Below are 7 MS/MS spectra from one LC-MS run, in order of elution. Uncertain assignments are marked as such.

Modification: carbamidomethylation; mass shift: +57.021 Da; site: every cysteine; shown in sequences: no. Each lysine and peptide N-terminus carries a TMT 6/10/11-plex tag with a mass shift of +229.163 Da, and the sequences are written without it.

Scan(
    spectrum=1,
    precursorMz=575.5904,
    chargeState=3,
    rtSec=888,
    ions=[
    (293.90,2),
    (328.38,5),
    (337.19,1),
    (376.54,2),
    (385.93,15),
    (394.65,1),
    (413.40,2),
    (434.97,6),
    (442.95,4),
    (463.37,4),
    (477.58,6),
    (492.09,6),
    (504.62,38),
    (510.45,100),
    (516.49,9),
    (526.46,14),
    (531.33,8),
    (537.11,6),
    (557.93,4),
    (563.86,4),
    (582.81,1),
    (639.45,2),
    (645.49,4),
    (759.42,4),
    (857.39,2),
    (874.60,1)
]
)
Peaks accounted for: 328.38 -> b4-H3PO4^2+, 385.93 -> b5-H3PO4^2+, 434.97 -> b5^2+, 442.95 -> b6-H3PO4^2+, 463.37 -> y4, 492.09 -> b6^2+, 526.46 -> b7-H3PO4^2+, 645.49 -> y6-H3PO4, 759.42 -> y7-H3PO4, 857.39 -> y7, 874.60 -> y8-H3PO4
Sequence: RTVS(ph)DNS(ph)LSNSR
Probability: 0.80
Runners-up: RT(ph)VSDNS(ph)LSNSR - 0.15
Precursor neutral mass: 1723.749 Da

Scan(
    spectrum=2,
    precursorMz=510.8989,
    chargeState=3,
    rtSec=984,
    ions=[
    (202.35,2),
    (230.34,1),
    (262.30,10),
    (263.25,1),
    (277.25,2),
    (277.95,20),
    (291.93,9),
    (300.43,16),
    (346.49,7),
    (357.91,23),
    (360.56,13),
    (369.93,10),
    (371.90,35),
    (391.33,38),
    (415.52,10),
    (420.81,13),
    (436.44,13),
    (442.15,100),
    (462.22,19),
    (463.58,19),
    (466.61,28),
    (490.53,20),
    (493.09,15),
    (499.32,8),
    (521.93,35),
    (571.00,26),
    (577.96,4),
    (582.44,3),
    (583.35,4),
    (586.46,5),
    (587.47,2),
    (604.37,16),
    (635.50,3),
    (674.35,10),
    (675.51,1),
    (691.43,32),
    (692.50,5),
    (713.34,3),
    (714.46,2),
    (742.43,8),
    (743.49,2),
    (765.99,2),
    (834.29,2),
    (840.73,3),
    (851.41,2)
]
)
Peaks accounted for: 262.30 -> y2, 346.49 -> y6^2+, 371.90 -> b5-H3PO4^2+, 391.33 -> y3, 415.52 -> b6-H3PO4^2+, 420.81 -> b5^2+, 571.00 -> b8^2+, 582.44 -> b4-H3PO4, 583.35 -> b3, 604.37 -> y5, 635.50 -> b9^2+, 691.43 -> y6, 692.50 -> y6 isotope, 742.43 -> b5-H3PO4, 743.49 -> b5-H3PO4 isotope, 851.41 -> y7
Sequence: SVS(ph)PCSNVESR
Probability: 0.75
Runners-up: S(ph)VSPCSNVESR - 0.25
Precursor neutral mass: 1529.675 Da

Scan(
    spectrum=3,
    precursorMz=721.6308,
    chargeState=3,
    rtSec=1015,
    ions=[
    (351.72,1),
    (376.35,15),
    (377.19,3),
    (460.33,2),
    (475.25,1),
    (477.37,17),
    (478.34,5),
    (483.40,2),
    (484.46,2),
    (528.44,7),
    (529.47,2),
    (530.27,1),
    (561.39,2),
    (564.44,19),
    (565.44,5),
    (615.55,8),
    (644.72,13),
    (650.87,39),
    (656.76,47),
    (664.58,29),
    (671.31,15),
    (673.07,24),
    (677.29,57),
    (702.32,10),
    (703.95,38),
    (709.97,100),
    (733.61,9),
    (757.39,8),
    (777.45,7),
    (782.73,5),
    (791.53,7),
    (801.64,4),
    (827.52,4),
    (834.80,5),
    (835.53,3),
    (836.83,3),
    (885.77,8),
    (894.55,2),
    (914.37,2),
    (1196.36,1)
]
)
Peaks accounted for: 376.35 -> y1, 377.19 -> y1 isotope, 477.37 -> y2, 478.34 -> y2 isotope, 561.39 -> b3, 564.44 -> y3, 565.44 -> y3 isotope, 615.55 -> b10^2+, 664.58 -> b11-H2O^2+, 673.07 -> b11^2+, 757.39 -> a5, 791.53 -> b13-H2O^2+, 834.80 -> b14-H2O^2+, 835.53 -> y6-H3PO4, 885.77 -> b15-H2O^2+ or b15-NH3^2+
Sequence: ETTGS(ph)ESDGGDSS(ph)STK
Probability: 0.30
Runners-up: ETTGS(ph)ESDGGDS(ph)SSTK - 0.20; ETTGSES(ph)DGGDSS(ph)STK - 0.15; ETTGSES(ph)DGGDS(ph)SSTK - 0.10
Precursor neutral mass: 2161.871 Da

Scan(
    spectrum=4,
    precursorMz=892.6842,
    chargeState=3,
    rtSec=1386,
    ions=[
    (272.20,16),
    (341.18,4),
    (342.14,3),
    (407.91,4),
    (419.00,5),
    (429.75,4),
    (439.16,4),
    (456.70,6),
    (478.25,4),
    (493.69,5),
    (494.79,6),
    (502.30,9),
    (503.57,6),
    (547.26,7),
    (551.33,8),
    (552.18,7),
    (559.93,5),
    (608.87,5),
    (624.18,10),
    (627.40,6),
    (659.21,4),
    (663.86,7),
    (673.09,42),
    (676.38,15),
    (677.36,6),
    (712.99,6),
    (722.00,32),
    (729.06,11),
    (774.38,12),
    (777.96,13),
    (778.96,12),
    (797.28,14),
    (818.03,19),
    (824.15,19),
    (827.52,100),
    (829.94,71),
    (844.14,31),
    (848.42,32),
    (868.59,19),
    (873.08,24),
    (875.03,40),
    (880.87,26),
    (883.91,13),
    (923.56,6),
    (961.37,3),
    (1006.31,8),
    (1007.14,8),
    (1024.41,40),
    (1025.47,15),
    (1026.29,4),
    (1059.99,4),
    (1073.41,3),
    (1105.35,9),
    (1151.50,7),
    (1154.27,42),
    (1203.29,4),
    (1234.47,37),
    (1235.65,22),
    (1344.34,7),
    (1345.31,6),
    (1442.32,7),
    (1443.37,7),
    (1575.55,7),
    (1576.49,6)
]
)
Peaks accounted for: 272.20 -> y2, 341.18 -> y3-H3PO4, 439.16 -> y3, 478.25 -> y4-H3PO4, 502.30 -> y8-H3PO4^2+, 547.26 -> b3, 551.33 -> y8^2+, 559.93 -> y9-H3PO4^2+, 624.18 -> y10-H3PO4^2+, 673.09 -> y10^2+ or y11-H3PO4^2+, 676.38 -> b4 or y6-H3PO4, 722.00 -> y11^2+, 774.38 -> y6, 777.96 -> y13-H3PO4^2+ or y19^3+, 818.03 -> y13-H2O^2+, 868.59 -> b13^2+ or y14-H2O^2+, 1024.41 -> b7, 1025.47 -> b7 isotope, 1154.27 -> b18-H3PO4^2+, 1234.47 -> b9, 1235.65 -> b9 isotope
Sequence: DMAECSTPLPEDCS(ph)PTHS(ph)PR
Probability: 0.98
Monoisotopic mass: 2675.0307 Da; Mass error: +0.0 ppm; Share of listed intensity explained: 40%; Precursor neutral mass: 2675.031 Da; Residues the ladder does not order: D1-A3, E4-T7, P8-L9, P10-D12, C13-S14, P15-H17, P19-R20

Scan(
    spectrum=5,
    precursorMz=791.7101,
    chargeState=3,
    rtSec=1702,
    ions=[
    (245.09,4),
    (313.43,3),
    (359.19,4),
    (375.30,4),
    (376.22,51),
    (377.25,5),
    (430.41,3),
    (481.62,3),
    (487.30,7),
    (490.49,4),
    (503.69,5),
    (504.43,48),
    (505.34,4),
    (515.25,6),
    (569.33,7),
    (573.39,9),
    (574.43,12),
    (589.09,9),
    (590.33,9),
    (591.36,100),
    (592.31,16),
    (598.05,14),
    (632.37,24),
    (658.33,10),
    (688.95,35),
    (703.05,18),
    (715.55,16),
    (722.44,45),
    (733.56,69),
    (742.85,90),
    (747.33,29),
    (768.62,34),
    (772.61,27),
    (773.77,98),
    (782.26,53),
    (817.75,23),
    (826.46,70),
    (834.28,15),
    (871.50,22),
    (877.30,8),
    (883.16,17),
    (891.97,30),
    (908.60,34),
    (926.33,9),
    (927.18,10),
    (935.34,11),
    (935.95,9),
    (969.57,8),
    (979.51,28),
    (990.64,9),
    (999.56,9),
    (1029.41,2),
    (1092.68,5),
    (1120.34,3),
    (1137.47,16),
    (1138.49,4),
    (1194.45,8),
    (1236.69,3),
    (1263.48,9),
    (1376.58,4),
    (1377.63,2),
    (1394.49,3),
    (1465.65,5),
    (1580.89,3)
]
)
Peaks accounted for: 359.19 -> b1, 376.22 -> y1, 377.25 -> y1 isotope, 430.41 -> b2, 487.30 -> y2-NH3, 490.49 -> y7^2+, 504.43 -> y2, 505.34 -> y2 isotope, 569.33 -> b9^2+, 573.39 -> y3-H2O, 574.43 -> y3-NH3, 590.33 -> y9^2+, 591.36 -> y3, 598.05 -> b10^2+, 632.37 -> b11-H2O^2+, 658.33 -> b4, 688.95 -> b12-H2O^2+, 703.05 -> y12^2+, 722.44 -> y4, 733.56 -> b13^2+, 826.46 -> b15^2+, 871.50 -> b7-H3PO4, 883.16 -> b16-H2O^2+, 891.97 -> b16^2+, 908.60 -> y6, 926.33 -> b17-H2O^2+, 935.34 -> b17^2+, 979.51 -> y7, 990.64 -> b18-H2O^2+, 999.56 -> b18^2+, 1092.68 -> y8, 1137.47 -> b9, 1138.49 -> b9 isotope, 1194.45 -> b10, 1236.69 -> y10, 1263.48 -> b11-H2O, 1376.58 -> b12-H2O, 1394.49 -> b12, 1465.65 -> b13, 1580.89 -> b14
Sequence: EANNGSS(ph)PAGSLADAMSQK
Probability: 0.70
Runners-up: EANNGS(ph)SPAGSLADAMSQK - 0.30
Precursor neutral mass: 2372.108 Da

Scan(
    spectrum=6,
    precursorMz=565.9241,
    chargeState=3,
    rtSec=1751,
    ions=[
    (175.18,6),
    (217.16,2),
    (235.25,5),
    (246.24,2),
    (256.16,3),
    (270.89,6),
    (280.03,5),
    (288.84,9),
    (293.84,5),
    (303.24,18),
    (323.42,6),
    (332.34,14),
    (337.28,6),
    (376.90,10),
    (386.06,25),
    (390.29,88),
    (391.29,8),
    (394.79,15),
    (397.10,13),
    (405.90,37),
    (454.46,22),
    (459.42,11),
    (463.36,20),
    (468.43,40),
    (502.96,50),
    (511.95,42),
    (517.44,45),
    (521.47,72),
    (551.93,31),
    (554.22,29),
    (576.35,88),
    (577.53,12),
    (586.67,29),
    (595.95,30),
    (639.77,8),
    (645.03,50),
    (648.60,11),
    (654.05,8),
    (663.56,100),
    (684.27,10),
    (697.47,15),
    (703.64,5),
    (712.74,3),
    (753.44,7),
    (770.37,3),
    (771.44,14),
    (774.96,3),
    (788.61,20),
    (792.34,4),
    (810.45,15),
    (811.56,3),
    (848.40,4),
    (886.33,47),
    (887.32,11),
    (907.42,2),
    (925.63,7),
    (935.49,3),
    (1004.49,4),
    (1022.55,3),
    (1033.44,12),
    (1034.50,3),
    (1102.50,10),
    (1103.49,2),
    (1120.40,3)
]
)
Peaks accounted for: 175.18 -> y1, 288.84 -> y4^2+, 303.24 -> y2, 332.34 -> y5^2+, 390.29 -> y3, 391.29 -> y3 isotope, 394.79 -> b6-H3PO4^2+, 405.90 -> y6^2+, 454.46 -> y7-H2O^2+, 463.36 -> y7^2+, 468.43 -> b7-H3PO4^2+, 511.95 -> b8-H3PO4^2+, 517.44 -> b7^2+, 551.93 -> b8-H2O^2+, 554.22 -> b3-NH3 or y9-H2O^2+, 576.35 -> y4, 577.53 -> y4 isotope, 645.03 -> b9-H2O^2+, 648.60 -> b10-H3PO4^2+, 654.05 -> b9^2+, 663.56 -> y5, 684.27 -> b4, 697.47 -> b10^2+, 753.44 -> b5-H2O, 771.44 -> b5, 810.45 -> y6, 811.56 -> y6 isotope, 886.33 -> b6, 887.32 -> b6 isotope, 907.42 -> y7-H2O, 935.49 -> b7-H3PO4, 1022.55 -> b8-H3PO4, 1033.44 -> b7, 1034.50 -> b7 isotope, 1102.50 -> b8-H2O, 1103.49 -> b8-H2O isotope, 1120.40 -> b8
Sequence: S(ph)SSLSDFSWSQR
Probability: 0.45
Runners-up: SS(ph)SLSDFSWSQR - 0.30; SSS(ph)LSDFSWSQR - 0.25
Precursor neutral mass: 1694.750 Da

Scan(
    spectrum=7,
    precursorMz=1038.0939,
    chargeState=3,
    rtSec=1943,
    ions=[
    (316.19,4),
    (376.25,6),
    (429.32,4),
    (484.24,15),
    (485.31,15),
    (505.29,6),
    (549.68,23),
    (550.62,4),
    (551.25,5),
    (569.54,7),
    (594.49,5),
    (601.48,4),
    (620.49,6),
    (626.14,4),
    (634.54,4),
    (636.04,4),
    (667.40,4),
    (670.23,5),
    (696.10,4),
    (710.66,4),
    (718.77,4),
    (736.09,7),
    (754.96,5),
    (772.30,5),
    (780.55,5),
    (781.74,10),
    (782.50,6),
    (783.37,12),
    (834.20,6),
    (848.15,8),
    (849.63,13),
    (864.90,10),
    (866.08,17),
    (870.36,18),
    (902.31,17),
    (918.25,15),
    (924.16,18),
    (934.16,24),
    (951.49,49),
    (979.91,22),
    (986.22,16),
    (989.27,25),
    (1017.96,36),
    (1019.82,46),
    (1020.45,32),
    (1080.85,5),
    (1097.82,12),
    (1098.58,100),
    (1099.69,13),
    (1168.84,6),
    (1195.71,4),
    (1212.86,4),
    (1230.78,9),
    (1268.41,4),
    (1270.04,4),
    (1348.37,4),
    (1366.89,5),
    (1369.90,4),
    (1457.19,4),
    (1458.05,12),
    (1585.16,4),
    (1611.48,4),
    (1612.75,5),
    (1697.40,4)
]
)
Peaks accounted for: 376.25 -> y1, 429.32 -> b2, 505.29 -> y2, 549.68 -> y7^2+, 620.49 -> y3, 667.40 -> b4, 754.96 -> y11-H2O^2+, 783.37 -> y4, 834.20 -> b5, 870.36 -> y5, 902.31 -> b14-H3PO4^2+, 951.49 -> b14^2+, 1098.58 -> y7, 1099.69 -> y7 isotope, 1268.41 -> y9
Sequence: QAS(ph)AS(ph)YDSEEEEEGLPMSYDEK
Probability: 0.55
Runners-up: QAS(ph)ASYDS(ph)EEEEEGLPMSYDEK - 0.25; QASAS(ph)YDS(ph)EEEEEGLPMSYDEK - 0.05; QAS(ph)ASY(ph)DSEEEEEGLPMSYDEK - 0.05
Precursor neutral mass: 3111.260 Da

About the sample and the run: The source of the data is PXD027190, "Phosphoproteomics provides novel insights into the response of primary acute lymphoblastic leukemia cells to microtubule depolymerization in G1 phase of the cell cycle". Species of origin: Homo sapiens. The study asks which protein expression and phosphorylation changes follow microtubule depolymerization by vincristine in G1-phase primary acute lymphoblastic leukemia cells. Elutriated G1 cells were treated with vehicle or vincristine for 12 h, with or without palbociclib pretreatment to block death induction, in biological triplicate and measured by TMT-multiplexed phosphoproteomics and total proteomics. RIPA lysis, FASP trypsin/LysC digestion, TMT10-plex labelling, TiO2 and Fe-NTA phosphopeptide enrichment, basic pH RP fractionation into 18 super-fractions, nanoLC C18, Orbitrap Fusion Lumos SPS-MS3. Recorded for this sample: strain: ALL-5 primary acute lymphoblastic leukemia cells; material: cells (G1 phase, elutriated); health: acute lymphoblastic leukemia; medium: Iscove's Modified Dulbecco's Medium with supplements; extract: phosphopeptide enriched (TiO2 and Fe-NTA). Digestion of the proteins employed trypsin. Mass spectrometer used: Orbitrap Fusion Lumos. Fragments were measured at unit resolution, so match them within 0.5 m/z.